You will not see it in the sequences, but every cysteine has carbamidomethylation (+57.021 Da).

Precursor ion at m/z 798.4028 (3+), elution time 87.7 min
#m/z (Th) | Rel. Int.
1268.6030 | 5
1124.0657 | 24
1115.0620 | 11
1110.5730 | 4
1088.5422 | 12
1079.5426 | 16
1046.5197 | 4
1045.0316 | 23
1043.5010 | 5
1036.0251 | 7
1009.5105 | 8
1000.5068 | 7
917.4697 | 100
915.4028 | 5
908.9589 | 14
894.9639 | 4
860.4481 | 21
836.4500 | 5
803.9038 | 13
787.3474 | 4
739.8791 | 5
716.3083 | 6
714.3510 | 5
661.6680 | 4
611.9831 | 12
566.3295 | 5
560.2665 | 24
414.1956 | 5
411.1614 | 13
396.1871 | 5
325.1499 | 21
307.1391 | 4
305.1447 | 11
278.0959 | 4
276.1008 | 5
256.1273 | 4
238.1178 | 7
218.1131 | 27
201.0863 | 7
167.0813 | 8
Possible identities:
1. GSEHPHAAQKPQPLQLNPSASAQ - 99%
Modifications: none
Calculated mass: 2392.1884 Da
Error: -0.8 ppm
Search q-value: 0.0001
Observed mass: 2392.187 Da
Stretches of unproven order: G1-H4, P5-A7, P11-Q12, P13-L14, P18-S19
Peak labels: 201.0863 [y2-17], 218.1131 [y2], 238.1178 [int. PSA-18], 256.1273 [int. PSA], 305.1447 [y3], 411.1614 [b4], 414.1956 [int. PSASA], 560.2665 [y6], 566.3295 [int. PLQLN], 716.3083 [b7], 739.8791 [b14^2+], 787.3474 [b8], 803.9038 [b15^2+], 860.4481 [b16^2+], 908.9589 [b17-17^2+], 915.4028 [b9], 917.4697 [b17^2+], 1000.5068 [b19-18^2+], 1009.5105 [b19^2+], 1036.0251 [b20-18^2+], 1043.5010 [b10], 1045.0316 [b20^2+], 1079.5426 [b21-18^2+], 1088.5422 [b21^2+], 1115.0620 [b22-18^2+], 1124.0657 [b22^2+], 1268.6030 [b12]

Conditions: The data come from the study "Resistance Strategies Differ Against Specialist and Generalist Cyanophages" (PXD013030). Sample details: organism: Synechococcus; treatment: cyanophage infection. The protease here was trypsin. Instrument used: Q Exactive. Fragmentation used: HCD.